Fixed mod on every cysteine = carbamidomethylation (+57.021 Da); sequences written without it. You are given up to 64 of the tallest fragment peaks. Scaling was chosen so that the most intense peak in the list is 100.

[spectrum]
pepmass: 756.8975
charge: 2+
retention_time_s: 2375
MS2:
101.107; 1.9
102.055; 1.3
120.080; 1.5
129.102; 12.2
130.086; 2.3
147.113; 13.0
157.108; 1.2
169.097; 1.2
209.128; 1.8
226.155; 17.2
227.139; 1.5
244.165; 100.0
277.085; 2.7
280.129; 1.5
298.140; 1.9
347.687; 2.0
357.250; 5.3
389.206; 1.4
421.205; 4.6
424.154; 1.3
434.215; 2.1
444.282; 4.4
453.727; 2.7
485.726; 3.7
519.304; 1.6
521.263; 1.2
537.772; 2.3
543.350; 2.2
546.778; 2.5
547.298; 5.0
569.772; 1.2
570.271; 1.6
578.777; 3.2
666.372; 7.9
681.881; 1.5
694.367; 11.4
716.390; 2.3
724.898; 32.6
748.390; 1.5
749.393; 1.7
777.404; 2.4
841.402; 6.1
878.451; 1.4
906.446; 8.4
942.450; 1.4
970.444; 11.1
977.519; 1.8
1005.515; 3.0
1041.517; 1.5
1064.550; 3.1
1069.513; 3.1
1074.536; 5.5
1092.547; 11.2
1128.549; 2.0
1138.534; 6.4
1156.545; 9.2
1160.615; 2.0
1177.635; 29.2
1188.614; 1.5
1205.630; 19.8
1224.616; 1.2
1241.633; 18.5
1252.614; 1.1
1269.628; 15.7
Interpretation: RYNLFM[Oxidation]EVSLPK
Assignment confidence: confident, 99%
Alternative assignments: none found
PTMs: oxidation on M6
Molecular formula: C69H109N17O19S
Calculated mass: 1511.7806 Da
Precursor mass error: -0.1 ppm
Backbone bonds with an ion: 9 of 11
Protein: Uncharacterized protein (D2S45_08485, A0A3R8HI37)
Protein's organism: Prevotella intermedia
Neutral mass: 1511.780 Da
Order not shown by the fragments: R1-N3
Peak labels: y2 at 244.165; precursor-CH4SO++ at 724.898; b10-CH4SO at 1205.630; a10 at 1241.633; y2-H2O at 226.155; b10 at 1269.628; y1 at 147.113; y1-H2O at 129.102; b5 at 694.367; b9-CH4SO at 1092.547; b7 at 970.444; b9 at 1156.545; b7-CH4SO at 906.446; a5 at 666.372; b9-H2O at 1138.534; b6 at 841.402; y3 at 357.250; b4 at 547.298; b6++ at 421.205; y4 at 444.282; b7++ at 485.726; b9++ at 578.777; b8 at 1069.513; b8-CH4SO at 1005.515; internal M[Oxidation]E at 277.085; b6-CH4SO at 777.404; y1-NH3 at 130.086; y5 at 543.350; b3 at 434.215; a9 at 1128.549; imm. K at 101.107; a4 at 519.304; b9-H2O++ isotope at 570.271; precursor-NH3++ at 748.390; y2-NH3 at 227.139; a8 at 1041.517; imm. F at 120.080; a7 at 942.450; imm. E at 102.055; internal FM[Oxidation]E at 424.154; b9-H2O++ at 569.772; b10-NH3 at 1252.614

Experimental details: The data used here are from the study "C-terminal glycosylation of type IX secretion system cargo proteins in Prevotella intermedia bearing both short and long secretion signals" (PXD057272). The analysed material came from Prevotella intermedia ATCC 25611 = DSM 20706. Peptides were produced with trypsin as the protease. Run on Orbitrap Fusion Lumos.